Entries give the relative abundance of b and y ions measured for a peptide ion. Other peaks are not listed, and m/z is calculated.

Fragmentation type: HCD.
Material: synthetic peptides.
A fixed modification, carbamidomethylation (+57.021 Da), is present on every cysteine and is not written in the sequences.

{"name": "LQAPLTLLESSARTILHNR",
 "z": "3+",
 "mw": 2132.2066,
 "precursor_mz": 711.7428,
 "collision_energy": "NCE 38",
 "data": {"1010.569": [3.7, "y18^2+"], "946.539": [81.7, "y17^2+"], "911.021": [100.0, "y16^2+"], "805.952": [45.2, "y14^2+"], "755.428": [16.7, "y13^2+"], "753.437": [7.9, "y6"], "698.886": [13.6, "y12^2+"], "642.344": [16.7, "y11^2+"], "577.823": [19.9, "y10^2+"], "426.221": [2.8, "y3"], "313.187": [20.1, "b3"], "289.162": [4.1, "y2"], "242.150": [74.8, "b2"], "175.119": [53.7, "y1"]}}

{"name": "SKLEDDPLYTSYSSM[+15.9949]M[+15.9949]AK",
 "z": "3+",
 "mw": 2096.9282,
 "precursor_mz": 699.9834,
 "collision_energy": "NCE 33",
 "data": {"1249.595": [3.5, "b11"], "1200.491": [7.1, "y10"], "1162.563": [2.7, "b10"], "1061.515": [19.3, "b9"], "1037.428": [19.9, "y9"], "936.380": [33.3, "y8"], "898.452": [100.0, "b8"], "849.348": [34.0, "y7"], "785.368": [51.9, "b7"], "688.315": [50.6, "b6"], "686.285": [66.7, "y6"], "625.301": [2.3, "b11^2+"], "599.253": [23.9, "y5"], "581.785": [3.2, "b10^2+"], "573.288": [13.6, "b5"], "531.261": [3.6, "b9^2+"], "519.218": [1.8, "y9^2+"], "512.221": [9.0, "y4"], "458.261": [7.2, "b4"], "449.729": [1.7, "b8^2+"], "425.178": [8.1, "y7^2+"], "393.187": [12.8, "b7^2+"], "365.185": [15.0, "y3"], "344.661": [2.9, "b6^2+"], "329.218": [6.7, "b3"], "218.150": [5.7, "y2"], "216.134": [20.7, "b2"], "147.113": [10.5, "y1"]}}

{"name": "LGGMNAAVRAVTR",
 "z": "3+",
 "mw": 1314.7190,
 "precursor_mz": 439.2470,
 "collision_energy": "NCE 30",
 "data": {"941.499": [0.2, "b10"], "870.461": [0.2, "b9"], "601.825": [100.0, "y12^2+"], "573.314": [30.6, "y11^2+"], "544.803": [3.5, "y10^2+"], "479.283": [9.2, "y9^2+"], "446.272": [0.9, "y4"], "422.262": [3.2, "y8^2+"], "386.743": [1.9, "y7^2+"], "375.235": [0.3, "y3"], "351.224": [0.2, "y6^2+"], "301.690": [0.3, "y5^2+"], "276.167": [0.3, "y2"], "228.134": [2.4, "b3"], "175.119": [4.8, "y1"], "171.113": [5.6, "b2"]}}

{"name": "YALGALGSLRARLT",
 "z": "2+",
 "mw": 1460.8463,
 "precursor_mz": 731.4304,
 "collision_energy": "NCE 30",
 "data": {"1114.669": [7.6, "y11"], "1057.648": [3.9, "y10"], "1002.573": [7.3, "b10"], "986.611": [3.8, "y9"], "729.473": [3.3, "y6"], "671.901": [37.1, "b13^2+"], "649.899": [17.9, "y13^2+"], "615.359": [100.0, "b12^2+"], "614.380": [29.9, "y12^2+"], "589.334": [8.6, "b6"], "557.838": [10.7, "y11^2+"], "529.327": [5.3, "y10^2+"], "493.809": [6.5, "y9^2+"], "476.250": [24.6, "b5"], "460.288": [14.8, "y4"], "437.267": [5.2, "y8^2+"], "408.756": [2.8, "y7^2+"], "405.213": [10.3, "b4"], "389.251": [6.5, "y3"], "348.192": [9.5, "b3"], "235.108": [64.4, "b2"], "233.150": [4.2, "y2"], "120.066": [4.2, "y1"]}}

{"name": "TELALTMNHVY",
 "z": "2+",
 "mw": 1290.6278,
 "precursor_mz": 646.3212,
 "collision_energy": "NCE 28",
 "data": {"1061.545": [42.1, "y9"], "948.461": [51.2, "y8"], "877.424": [50.5, "y7"], "764.340": [52.8, "y6"], "663.292": [12.1, "y5"], "532.251": [11.2, "y4"], "531.276": [4.8, "y9^2+"], "528.303": [3.3, "b5"], "418.208": [12.4, "y3"], "415.219": [20.9, "b4"], "344.182": [41.9, "b3"], "231.098": [100.0, "b2"], "182.081": [19.5, "y1"]}}

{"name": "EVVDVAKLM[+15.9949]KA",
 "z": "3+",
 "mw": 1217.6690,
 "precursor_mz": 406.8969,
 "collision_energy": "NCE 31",
 "data": {"891.497": [28.1, "y8"], "776.470": [19.6, "y7"], "677.401": [100.0, "y6"], "606.364": [50.2, "y5"], "495.786": [30.5, "y9^2+"], "478.269": [45.9, "y4"], "446.252": [85.7, "y8^2+"], "388.739": [46.4, "y7^2+"], "365.185": [26.7, "y3"], "339.204": [41.8, "y6^2+"], "303.686": [18.5, "y5^2+"], "229.118": [8.5, "b2"], "218.150": [28.2, "y2"]}}

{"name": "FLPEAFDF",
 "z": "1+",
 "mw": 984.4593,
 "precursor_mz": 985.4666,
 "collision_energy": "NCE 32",
 "data": {"838.398": [3.6, "y7"], "725.314": [100.0, "y6"], "705.361": [3.6, "b6"], "558.292": [12.6, "b5"], "499.219": [8.6, "y4"], "487.255": [5.7, "b4"], "428.182": [10.1, "y3"], "358.213": [3.0, "b3"], "281.113": [31.6, "y2"], "261.160": [14.7, "b2"], "166.086": [2.8, "y1"]}}

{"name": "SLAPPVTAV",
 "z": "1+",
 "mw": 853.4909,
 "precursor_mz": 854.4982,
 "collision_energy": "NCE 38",
 "data": {"666.382": [1.4, "b7"], "583.345": [100.0, "y6"], "565.334": [10.3, "b6"], "486.292": [24.7, "y5"], "466.266": [23.7, "b5"], "389.239": [1.6, "y4"], "369.213": [17.9, "b4"], "290.171": [12.1, "y3"], "272.160": [9.6, "b3"], "201.123": [21.9, "b2"], "189.123": [4.2, "y2"], "118.086": [1.0, "y1"]}}

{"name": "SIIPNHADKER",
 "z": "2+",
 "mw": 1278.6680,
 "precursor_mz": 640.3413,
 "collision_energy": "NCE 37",
 "data": {"1079.559": [5.8, "y9"], "966.475": [100.0, "y8"], "869.422": [11.2, "y7"], "755.379": [27.5, "y6"], "618.321": [21.9, "y5"], "547.283": [10.5, "y4"], "540.283": [7.4, "y9^2+"], "483.741": [57.3, "y8^2+"], "435.215": [13.2, "y7^2+"], "432.257": [27.4, "y3"], "378.193": [24.8, "y6^2+"], "201.123": [55.8, "b2"], "175.119": [29.9, "y1"]}}

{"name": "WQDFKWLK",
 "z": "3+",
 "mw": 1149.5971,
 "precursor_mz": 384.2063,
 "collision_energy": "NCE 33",
 "data": {"836.466": [5.0, "y6"], "721.440": [7.1, "y5"], "705.336": [1.2, "b5"], "574.371": [32.9, "y4"], "482.766": [1.5, "y7^2+"], "446.276": [77.5, "y3"], "430.172": [6.0, "b3"], "418.737": [3.9, "y6^2+"], "361.223": [35.4, "y5^2+"], "315.145": [4.3, "b2"], "287.689": [4.7, "y4^2+"], "260.197": [52.1, "y2"], "147.113": [100.0, "y1"]}}

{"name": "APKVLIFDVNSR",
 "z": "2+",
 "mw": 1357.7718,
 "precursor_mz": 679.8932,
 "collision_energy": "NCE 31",
 "data": {"1287.742": [1.1, "y11"], "1190.689": [18.7, "y10"], "1062.594": [53.3, "y9"], "983.592": [1.0, "b9"], "963.526": [100.0, "y8"], "884.524": [2.6, "b8"], "850.442": [67.6, "y7"], "769.497": [2.7, "b7"], "737.358": [57.1, "y6"], "644.375": [20.4, "y11^2+"], "622.429": [16.7, "b6"], "595.848": [23.5, "y10^2+"], "590.289": [13.7, "y5"], "509.345": [25.5, "b5"], "475.262": [25.4, "y4"], "396.261": [53.1, "b4"], "376.194": [5.4, "y3"], "297.192": [28.3, "b3"], "262.151": [2.9, "y2"], "175.119": [5.9, "y1"], "169.097": [19.9, "b2"]}}

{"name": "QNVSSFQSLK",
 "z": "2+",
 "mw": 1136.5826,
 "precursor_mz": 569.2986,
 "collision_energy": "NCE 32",
 "data": {"1009.531": [8.8, "y9"], "895.488": [36.1, "y8"], "796.420": [100.0, "y7"], "709.388": [45.0, "y6"], "663.310": [1.0, "b6"], "622.356": [22.4, "y5"], "475.287": [10.7, "y4"], "347.229": [25.7, "y3"], "342.177": [7.8, "b3"], "260.197": [9.0, "y2"], "243.109": [22.0, "b2"], "147.113": [17.9, "y1"]}}

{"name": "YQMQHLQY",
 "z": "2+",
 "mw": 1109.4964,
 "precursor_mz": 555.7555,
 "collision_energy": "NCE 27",
 "data": {"947.440": [15.0, "y7"], "929.430": [23.2, "b7"], "819.382": [100.0, "y6"], "801.371": [27.6, "b6"], "560.283": [21.1, "y4"], "551.228": [2.1, "b4"], "474.224": [5.9, "y7^2+"], "465.219": [27.0, "b7^2+"], "423.224": [3.3, "y3"], "423.170": [4.6, "b3"], "410.195": [8.1, "y6^2+"], "401.189": [8.2, "b6^2+"], "344.647": [3.0, "b5^2+"], "310.140": [11.2, "y2"], "292.129": [90.5, "b2"], "182.081": [29.0, "y1"]}}